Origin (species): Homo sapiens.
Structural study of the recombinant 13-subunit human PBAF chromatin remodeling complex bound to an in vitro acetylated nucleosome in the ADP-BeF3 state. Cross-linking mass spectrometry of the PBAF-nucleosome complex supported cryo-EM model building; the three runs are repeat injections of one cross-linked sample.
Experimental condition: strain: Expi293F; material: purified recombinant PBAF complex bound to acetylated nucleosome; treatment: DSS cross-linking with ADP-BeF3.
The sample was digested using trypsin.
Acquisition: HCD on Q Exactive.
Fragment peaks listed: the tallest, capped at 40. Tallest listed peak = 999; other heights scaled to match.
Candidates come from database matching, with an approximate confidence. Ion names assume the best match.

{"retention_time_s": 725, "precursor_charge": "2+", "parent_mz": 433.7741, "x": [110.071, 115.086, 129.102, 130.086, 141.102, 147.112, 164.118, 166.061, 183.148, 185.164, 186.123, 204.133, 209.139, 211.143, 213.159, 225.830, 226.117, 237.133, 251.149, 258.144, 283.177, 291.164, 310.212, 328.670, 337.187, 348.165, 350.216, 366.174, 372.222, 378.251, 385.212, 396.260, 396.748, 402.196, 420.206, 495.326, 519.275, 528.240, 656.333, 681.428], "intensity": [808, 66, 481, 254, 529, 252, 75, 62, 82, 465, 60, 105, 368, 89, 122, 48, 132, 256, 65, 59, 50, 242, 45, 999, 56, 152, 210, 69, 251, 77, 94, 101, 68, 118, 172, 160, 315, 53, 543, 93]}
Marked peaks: 129.10 y1-H2O | 130.09 y1-NH3 | 147.11 y1 | 372.22 y3 | 495.33 b4 | 396.26 b3 | 681.43 y6 | 378.25 b3-H2O | 258.14 y2-NH3 | 283.18 b2
Matches:
- K(+57.02)PIVPQK (prob. 75%)
- (+57.02)-KPIVPQK (prob. 10%)
Positional isomers that this scan does not fully resolve.
Protein match: Protein polybromo-1 (PBRM1, Q86U86); Position in protein: 1293-1299; Taxon: Homo sapiens; Neutral mass: 865.534 Da